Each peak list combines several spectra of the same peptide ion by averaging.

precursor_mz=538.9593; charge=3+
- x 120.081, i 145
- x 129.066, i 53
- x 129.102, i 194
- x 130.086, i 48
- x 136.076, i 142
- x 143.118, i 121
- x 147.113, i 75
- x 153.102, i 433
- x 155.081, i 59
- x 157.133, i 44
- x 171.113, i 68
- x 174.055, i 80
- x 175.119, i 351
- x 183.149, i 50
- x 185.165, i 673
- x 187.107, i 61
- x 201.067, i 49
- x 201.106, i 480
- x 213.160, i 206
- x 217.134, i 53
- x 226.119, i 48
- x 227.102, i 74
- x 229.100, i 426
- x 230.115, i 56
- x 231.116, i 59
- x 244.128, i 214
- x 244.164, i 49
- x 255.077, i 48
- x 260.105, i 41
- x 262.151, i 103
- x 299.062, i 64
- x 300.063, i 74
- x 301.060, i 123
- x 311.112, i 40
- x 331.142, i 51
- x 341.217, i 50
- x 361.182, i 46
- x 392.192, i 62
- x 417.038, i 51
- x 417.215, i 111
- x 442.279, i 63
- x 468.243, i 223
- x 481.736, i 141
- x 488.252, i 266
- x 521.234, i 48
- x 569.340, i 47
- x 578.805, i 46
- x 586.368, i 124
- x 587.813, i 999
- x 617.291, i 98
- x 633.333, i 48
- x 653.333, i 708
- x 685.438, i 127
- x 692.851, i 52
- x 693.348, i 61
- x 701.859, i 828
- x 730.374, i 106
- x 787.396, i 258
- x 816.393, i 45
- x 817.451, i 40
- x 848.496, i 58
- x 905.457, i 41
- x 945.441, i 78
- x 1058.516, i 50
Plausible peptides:
- LVPMVIEQTSRGER, probability 0.99
Modified residues: none | Molecular formula: C68H119N21O22S | Calculated mass: 1613.8559 Da | Matched intensity: 58% | Protein match: ATP-dependent Clp protease proteolytic subunit (clpP, P0A6G7) | Position in protein: 16-29 | Taxon: Escherichia coli
Ions assigned:
* 175.12 = y1
* 361.18 = y3
* 417.22 = y7^2+
* 481.74 = y8^2+
* 587.81 = y10^2+
* 653.33 = y11^2+
* 701.86 = y12^2+
* 468.24 = y12^3+
* 213.16 = b2
* 816.39 = y7-NH3
* 945.44 = y8-NH3
* 1058.52 = y9-NH3
* 578.81 = y10-H2O^2+
* 692.85 = y12-H2O^2+
* 693.35 = y12-NH3^2+
* 185.17 = a2
* 201.11 = int. PM-CO
* 229.10 = int. PM
* 230.12 = int. QT
* 231.12 = int. MV

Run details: The sample derives from Escherichia coli. MS2 fragmentation method: HCD.